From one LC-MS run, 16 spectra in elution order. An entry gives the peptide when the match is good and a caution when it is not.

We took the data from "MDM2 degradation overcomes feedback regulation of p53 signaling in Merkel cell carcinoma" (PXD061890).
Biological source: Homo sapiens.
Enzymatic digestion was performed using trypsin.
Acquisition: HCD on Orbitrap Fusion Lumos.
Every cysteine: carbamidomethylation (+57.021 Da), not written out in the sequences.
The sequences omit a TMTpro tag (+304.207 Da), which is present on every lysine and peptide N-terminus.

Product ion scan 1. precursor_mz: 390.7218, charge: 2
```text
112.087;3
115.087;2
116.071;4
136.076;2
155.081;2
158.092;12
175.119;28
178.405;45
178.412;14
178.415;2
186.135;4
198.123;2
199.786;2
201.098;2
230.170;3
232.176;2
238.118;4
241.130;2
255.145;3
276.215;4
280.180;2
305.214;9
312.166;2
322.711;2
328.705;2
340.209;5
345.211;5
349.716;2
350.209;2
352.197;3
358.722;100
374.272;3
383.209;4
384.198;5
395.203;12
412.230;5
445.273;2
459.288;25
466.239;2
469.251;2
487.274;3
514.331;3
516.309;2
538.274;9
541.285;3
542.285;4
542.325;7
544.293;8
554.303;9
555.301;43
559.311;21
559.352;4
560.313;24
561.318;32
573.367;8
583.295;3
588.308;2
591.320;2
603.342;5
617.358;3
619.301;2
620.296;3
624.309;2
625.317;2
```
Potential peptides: none found

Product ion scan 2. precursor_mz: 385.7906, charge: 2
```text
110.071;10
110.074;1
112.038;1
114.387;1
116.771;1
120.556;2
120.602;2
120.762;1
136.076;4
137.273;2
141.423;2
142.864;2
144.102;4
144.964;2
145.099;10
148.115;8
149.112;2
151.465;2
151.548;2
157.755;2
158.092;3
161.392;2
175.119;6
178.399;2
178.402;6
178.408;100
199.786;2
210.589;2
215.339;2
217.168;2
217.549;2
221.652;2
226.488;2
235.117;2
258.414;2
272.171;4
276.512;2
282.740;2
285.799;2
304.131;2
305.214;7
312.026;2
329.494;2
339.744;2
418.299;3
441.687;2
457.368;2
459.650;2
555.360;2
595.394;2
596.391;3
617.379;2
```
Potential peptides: no peptide assigned

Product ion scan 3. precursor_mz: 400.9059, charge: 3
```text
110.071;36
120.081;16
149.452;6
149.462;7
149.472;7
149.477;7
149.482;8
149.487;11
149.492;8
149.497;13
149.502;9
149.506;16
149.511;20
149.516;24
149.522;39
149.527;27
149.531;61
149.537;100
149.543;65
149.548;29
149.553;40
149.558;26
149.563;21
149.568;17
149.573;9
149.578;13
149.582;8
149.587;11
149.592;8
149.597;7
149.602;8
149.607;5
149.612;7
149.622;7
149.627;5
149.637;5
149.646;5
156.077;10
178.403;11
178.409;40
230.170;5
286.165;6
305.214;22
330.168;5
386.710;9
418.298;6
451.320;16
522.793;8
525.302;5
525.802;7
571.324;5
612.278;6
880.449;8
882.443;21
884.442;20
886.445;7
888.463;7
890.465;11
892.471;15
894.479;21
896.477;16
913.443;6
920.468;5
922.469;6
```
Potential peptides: no reliable match

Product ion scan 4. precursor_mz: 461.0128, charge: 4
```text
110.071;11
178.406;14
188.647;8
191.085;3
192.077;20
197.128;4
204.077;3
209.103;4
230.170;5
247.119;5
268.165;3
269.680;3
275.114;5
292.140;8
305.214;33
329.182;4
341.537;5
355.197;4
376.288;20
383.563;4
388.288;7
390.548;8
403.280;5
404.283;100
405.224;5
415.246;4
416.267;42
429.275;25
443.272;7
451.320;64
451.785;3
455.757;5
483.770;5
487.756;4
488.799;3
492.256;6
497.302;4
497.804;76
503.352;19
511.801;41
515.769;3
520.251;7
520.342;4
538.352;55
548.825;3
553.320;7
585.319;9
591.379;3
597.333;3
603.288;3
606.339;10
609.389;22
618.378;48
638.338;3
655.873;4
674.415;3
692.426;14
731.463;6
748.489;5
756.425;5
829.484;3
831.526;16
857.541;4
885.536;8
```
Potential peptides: not identified

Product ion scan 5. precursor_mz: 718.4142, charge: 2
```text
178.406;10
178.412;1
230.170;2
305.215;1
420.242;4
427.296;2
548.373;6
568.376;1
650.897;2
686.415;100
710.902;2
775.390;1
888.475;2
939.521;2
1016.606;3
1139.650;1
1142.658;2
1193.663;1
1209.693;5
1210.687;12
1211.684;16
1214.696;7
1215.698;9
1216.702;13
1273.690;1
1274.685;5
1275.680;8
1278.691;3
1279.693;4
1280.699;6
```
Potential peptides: no reliable match

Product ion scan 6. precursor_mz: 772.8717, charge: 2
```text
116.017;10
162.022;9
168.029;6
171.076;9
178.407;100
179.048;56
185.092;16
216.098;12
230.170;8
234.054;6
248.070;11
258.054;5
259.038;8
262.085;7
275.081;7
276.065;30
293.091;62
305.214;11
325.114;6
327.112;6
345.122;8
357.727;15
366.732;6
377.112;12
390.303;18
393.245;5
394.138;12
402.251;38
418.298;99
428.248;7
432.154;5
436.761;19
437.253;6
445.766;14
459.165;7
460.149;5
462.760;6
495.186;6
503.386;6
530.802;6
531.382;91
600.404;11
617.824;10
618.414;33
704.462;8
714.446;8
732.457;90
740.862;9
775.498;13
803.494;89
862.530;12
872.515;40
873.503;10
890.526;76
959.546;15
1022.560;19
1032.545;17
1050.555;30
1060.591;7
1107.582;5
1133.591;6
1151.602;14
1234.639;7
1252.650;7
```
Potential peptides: unknown

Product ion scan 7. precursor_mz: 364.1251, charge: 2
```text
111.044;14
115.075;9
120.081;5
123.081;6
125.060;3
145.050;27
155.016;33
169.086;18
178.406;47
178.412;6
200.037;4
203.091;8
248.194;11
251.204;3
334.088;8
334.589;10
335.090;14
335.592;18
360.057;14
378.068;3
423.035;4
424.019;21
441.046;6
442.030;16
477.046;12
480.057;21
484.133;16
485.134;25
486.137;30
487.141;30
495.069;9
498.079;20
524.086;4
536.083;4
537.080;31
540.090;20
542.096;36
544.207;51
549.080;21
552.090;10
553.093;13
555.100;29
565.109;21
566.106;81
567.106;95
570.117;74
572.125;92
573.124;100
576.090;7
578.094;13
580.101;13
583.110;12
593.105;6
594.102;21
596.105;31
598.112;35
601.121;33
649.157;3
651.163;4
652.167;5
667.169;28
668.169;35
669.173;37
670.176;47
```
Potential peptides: unassigned

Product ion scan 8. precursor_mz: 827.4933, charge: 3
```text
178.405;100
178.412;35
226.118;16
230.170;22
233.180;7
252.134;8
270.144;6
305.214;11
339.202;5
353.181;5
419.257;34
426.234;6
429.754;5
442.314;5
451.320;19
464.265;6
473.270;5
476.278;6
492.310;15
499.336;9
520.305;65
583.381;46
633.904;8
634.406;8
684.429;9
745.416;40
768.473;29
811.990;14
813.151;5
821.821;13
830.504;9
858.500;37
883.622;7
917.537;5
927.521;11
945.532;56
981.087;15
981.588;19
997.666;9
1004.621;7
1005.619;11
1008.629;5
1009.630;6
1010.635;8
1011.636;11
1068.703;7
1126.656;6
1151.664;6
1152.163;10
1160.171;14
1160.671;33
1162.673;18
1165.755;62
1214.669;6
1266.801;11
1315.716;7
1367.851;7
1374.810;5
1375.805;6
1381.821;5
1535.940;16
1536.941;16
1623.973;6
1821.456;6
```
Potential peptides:
#1 TSKVELTLASPYMK (about even, 40%)
Peak labels: 451.320 -> y1 +K, 1266.801 -> b6, 633.904 -> b6^2+, 1367.851 -> b7 +T, 684.429 -> b7^2+, 821.821 -> precursor-NH3^3+, 305.214 -> intact tag, 634.406 -> b6^2+ 13C

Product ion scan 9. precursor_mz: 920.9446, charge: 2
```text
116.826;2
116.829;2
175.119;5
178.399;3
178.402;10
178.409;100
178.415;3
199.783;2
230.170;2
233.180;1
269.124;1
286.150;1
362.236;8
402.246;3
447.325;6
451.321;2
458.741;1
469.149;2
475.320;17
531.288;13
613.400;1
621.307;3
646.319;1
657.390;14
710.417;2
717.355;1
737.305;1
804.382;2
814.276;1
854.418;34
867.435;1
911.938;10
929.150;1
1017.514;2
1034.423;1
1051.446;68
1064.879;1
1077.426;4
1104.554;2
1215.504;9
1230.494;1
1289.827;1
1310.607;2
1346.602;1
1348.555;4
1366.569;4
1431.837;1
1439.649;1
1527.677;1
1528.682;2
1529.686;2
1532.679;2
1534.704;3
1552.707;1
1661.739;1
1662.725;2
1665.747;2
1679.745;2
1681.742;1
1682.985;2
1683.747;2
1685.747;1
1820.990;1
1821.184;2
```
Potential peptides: not identified

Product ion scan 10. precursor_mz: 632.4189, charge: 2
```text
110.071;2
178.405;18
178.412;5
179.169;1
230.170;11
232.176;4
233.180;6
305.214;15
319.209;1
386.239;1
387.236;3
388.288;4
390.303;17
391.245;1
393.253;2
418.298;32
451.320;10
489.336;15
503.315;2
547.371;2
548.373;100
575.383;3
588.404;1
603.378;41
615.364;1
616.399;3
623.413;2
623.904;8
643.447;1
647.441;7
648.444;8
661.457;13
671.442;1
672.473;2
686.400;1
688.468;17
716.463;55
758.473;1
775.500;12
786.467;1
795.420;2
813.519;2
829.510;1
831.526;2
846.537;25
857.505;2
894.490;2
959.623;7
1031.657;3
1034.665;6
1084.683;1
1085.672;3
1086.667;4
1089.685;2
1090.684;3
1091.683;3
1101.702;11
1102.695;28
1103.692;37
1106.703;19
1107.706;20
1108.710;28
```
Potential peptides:
#1 LAGAVPK (about even, 60%)
Peak labels: 451.320 -> y1 +K, 548.373 -> y2 +P, 647.441 -> y3 +V, 775.500 -> y5 +GA, 846.537 -> y6 +A, 418.298 -> b1 +L, 489.336 -> b2 +A, 716.463 -> b5 +GAV, 813.519 -> b6 +P, 758.473 -> y5-NH3, 829.510 -> y6-NH3, 390.303 -> a1, 688.468 -> a5, 623.413 -> precursor-H2O^2+, 623.904 -> precursor-NH3^2+, 305.214 -> intact tag

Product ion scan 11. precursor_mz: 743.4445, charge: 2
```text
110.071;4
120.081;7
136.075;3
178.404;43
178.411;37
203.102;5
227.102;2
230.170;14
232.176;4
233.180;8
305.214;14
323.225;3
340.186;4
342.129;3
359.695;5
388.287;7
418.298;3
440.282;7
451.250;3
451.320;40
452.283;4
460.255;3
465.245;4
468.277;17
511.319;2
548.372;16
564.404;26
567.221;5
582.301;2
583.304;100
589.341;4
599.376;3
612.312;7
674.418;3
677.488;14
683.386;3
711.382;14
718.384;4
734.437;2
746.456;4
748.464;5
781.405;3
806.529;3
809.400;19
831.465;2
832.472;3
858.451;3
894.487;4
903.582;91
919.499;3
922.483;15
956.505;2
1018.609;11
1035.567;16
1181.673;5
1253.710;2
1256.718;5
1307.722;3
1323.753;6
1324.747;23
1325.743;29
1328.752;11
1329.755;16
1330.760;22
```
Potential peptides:
#1 YDPEILK (about even, 45%)
#2 YDPELIK (about even, 45%)
The sequence fits with Ile and with Leu.
Peak labels for the leading candidate: 451.320 -> y1 +K, 564.404 -> y2 +L, 677.488 -> y3 +I, 806.529 -> y4 +E, 903.582 -> y5 +P, 1018.609 -> y6 +D, 468.277 -> b1 +Y, 583.304 -> b2 +D, 809.400 -> b4 +PE, 922.483 -> b5 +I, 1035.567 -> b6 +L, 440.282 -> a1, 781.405 -> a4, 894.487 -> a5, 734.437 -> precursor-H2O^2+, 227.102 -> int(PE), 340.186 -> int(PEI), 342.129 -> int(DPE), 136.075 -> Y immonium, 305.214 -> intact tag

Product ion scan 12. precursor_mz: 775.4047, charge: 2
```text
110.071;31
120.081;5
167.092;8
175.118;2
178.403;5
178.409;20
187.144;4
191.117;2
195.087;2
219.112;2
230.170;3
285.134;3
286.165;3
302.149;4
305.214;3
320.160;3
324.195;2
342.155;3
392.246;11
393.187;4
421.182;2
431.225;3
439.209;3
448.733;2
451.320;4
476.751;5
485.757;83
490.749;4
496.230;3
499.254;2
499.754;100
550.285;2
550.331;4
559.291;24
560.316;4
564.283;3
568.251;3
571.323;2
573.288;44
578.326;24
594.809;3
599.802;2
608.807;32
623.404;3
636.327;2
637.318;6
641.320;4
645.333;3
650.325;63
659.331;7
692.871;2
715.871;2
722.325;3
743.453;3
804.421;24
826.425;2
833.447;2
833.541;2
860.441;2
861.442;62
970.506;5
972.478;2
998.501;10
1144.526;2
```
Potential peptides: no reliable match

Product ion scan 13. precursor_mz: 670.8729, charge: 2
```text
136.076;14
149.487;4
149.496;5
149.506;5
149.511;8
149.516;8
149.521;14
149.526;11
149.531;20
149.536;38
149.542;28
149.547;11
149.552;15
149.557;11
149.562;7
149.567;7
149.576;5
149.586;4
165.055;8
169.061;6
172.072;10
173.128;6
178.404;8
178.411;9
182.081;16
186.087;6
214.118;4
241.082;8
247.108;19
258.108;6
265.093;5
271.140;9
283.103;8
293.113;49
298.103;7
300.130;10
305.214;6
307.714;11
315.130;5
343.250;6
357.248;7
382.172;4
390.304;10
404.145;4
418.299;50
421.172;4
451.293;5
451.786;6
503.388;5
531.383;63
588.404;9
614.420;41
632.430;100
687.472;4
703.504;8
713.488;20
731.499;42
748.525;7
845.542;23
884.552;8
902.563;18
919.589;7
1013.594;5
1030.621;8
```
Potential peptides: none found

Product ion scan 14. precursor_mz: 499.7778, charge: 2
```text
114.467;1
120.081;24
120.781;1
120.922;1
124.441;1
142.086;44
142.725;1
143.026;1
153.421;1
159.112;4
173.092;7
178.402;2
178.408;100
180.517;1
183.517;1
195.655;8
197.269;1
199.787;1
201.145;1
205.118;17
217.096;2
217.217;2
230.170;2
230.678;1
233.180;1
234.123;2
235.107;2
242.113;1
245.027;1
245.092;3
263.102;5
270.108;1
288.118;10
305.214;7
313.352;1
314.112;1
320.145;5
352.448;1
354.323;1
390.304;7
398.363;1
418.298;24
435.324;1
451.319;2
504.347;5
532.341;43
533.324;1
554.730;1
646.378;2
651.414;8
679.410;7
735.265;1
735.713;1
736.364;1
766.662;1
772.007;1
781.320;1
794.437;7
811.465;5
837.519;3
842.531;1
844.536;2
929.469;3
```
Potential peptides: no peptide assigned

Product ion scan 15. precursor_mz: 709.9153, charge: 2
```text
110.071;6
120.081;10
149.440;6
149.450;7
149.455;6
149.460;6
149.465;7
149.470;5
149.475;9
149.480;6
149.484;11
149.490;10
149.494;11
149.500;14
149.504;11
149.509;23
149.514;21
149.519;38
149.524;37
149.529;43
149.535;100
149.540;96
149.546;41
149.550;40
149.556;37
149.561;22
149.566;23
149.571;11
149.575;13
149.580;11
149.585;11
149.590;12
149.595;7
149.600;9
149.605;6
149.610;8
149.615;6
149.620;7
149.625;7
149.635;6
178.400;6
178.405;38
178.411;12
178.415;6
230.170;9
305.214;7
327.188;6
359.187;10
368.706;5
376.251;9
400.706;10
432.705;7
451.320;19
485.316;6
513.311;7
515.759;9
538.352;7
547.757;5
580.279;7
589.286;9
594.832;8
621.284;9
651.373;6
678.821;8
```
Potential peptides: none found

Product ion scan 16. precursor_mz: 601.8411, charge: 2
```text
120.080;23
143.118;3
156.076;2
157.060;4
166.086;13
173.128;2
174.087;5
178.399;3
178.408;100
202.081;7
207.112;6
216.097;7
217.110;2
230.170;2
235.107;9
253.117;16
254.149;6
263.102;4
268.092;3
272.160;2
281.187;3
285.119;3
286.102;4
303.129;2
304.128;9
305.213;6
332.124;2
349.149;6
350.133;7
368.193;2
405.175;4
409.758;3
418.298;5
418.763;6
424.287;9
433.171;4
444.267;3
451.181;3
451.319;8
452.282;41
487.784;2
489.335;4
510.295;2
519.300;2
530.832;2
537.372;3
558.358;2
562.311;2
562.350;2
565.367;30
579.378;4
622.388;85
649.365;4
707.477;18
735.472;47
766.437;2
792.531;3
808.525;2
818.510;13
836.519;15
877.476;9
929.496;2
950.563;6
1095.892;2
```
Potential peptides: no confident match